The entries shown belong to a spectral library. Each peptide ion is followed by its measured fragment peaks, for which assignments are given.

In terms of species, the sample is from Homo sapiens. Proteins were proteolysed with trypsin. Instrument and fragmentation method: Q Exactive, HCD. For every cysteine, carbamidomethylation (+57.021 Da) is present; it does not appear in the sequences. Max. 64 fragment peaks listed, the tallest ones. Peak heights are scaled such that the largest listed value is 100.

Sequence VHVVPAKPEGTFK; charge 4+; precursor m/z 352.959
101.073 3
102.057 5 <immonium E>
110.073 40 <immonium H>
120.082 15 <immonium F>
129.072 3
129.104 100 <y1-H2O>
130.089 8 <y1-NH3>
136.078 5
138.069 3
141.104 17 <int PA-CO>
147.114 17 <y1>
166.063 10
169.100 12 <int PA>
171.151 3
175.123 6
183.117 4
199.112 4
200.141 14 <int AK>
204.144 73
204.187 4
209.143 8 <a2>
212.413 3
212.452 3
220.111 9
227.107 4 <int PE>
237.137 85 <b2>
240.098 10
253.096 8
278.633 3
284.123 3
291.185 6
294.184 8 <y2>
297.195 4 <int PAK>
308.214 18 <a3>
318.197 5 <b3-H2O>
325.519 21 <y9(3+)>
334.153 13
335.167 7
336.207 73 <b3>
339.682 6 <y6(2+)>
357.666 6
385.181 5
395.225 6
403.734 6 <y7(2+)>
435.282 12 <b4>
436.279 3
439.250 6 <y8(2+)>
452.255 9 <y4>
478.775 5 <y9-H2O(2+)>
479.268 4 <y9-NH3(2+)>
487.773 27 <y9(2+)>
504.270 3
514.244 4
545.311 3
581.308 4 <y5>
591.306 3
642.337 4
660.335 12 <y6-H2O>
661.353 3
678.351 64 <y6>
806.443 10 <y7>
807.457 3
877.495 10 <y8>
878.479 4
Confidence: secure, 99%

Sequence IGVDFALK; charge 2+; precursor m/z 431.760
66.837 1
69.070 4
70.066 10
72.072 1
72.082 23 <immonium V>
73.048 13
74.061 1
75.028 1
75.045 2
84.045 2
84.081 5 <immonium K-NH3>
86.097 100 <immonium L/I>
86.108 2
88.040 1 <immonium D>
91.058 11
101.072 1
102.056 4
110.072 5
120.082 8 <immonium F>
129.103 8 <y1-H2O>
130.087 4 <y1-NH3>
136.077 3
143.120 4 <a2>
147.115 11 <y1>
149.046 5
151.044 2
155.122 1
167.056 7
169.055 3
171.115 7 <b2>
175.120 3
200.141 2
201.125 2
212.964 2
260.199 4 <y2>
272.121 1
317.222 6
331.239 2 <y3>
334.140 2
343.018 8
344.980 8
359.034 8
360.032 9
361.031 49
391.170 1
413.084 2
415.039 3
478.303 3 <y4>
490.236 2
525.128 2
525.300 2
562.936 1
593.336 5 <y5>
692.409 3 <y6>
697.182 1
744.438 1
749.430 19 <y7>
750.416 4
Confidence: secure, 99%